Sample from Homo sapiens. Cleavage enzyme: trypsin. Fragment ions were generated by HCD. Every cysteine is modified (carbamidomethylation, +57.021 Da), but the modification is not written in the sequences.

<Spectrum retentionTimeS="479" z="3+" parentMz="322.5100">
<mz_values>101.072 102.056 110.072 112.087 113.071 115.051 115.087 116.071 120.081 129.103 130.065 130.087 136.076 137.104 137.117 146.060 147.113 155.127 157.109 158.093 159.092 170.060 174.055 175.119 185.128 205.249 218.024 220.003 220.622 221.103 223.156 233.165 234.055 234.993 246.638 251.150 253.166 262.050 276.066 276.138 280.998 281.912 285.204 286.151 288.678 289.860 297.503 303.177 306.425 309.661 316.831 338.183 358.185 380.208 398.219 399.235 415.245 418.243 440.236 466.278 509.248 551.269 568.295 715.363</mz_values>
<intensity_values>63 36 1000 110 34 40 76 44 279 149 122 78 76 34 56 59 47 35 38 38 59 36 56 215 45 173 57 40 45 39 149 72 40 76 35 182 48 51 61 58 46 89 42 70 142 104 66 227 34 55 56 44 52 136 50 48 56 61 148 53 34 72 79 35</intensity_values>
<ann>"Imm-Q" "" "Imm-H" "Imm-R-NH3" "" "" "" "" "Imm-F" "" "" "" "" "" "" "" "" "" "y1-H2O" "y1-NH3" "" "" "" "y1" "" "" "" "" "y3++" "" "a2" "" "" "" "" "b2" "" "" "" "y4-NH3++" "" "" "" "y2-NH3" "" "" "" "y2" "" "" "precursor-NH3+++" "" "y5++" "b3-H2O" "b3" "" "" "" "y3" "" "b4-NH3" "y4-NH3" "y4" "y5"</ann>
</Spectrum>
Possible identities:
#1 HLFQHQR (prob. 90%)
Mods: none; Mass error: +9.3 ppm; Bond coverage: 5 of 6; Organism: Homo sapiens